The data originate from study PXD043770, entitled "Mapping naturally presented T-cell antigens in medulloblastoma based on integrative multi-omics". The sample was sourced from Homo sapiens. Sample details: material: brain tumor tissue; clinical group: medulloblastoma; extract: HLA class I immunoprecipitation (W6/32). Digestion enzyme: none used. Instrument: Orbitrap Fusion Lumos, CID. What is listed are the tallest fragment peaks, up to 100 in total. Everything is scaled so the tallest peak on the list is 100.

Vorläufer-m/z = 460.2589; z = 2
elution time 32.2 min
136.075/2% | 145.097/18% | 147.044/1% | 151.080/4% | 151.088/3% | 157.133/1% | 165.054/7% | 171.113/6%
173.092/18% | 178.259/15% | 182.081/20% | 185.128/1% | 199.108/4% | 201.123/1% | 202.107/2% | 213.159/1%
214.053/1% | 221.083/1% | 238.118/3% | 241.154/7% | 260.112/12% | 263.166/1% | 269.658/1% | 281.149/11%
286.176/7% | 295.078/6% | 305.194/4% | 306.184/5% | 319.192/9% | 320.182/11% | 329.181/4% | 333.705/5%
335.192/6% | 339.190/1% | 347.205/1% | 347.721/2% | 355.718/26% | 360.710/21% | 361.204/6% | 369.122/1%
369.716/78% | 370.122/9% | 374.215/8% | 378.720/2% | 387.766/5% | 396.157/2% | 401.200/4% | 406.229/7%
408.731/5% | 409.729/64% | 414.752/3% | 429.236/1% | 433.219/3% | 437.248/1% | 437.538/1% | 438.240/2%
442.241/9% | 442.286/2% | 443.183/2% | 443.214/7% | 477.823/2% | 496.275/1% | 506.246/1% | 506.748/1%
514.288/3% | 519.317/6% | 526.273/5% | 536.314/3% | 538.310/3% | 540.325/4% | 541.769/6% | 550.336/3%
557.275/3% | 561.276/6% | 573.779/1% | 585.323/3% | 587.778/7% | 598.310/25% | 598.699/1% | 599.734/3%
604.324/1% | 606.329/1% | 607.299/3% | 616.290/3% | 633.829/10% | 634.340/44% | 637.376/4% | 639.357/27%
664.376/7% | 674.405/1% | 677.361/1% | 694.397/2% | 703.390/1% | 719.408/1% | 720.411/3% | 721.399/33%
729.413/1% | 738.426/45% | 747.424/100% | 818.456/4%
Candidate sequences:
* TAIDIATSK (secure)
Molecular formula: C39H70N10O15 | Calculated mass: 918.5022 Da | Error: +1.1 ppm | Intensity explained: 27% | Bond coverage: 6 of 8 | Protein's organism: Homo sapiens | Observed mass: 918.503 Da | Order not shown by the fragments: T7-K9
Assigned peaks: 145.097 [a2]; 173.092 [b2]; 286.176 [b3]; 335.192 [y3]; 374.215 [y7^2]; 401.200 [b4]; 406.229 [y4]; 496.275 [b5-H2O]; 514.288 [b5]; 519.317 [y5]; 585.323 [b6]; 634.340 [y6]; 729.413 [y7-H2O]; 747.424 [y7]; 818.456 [y8]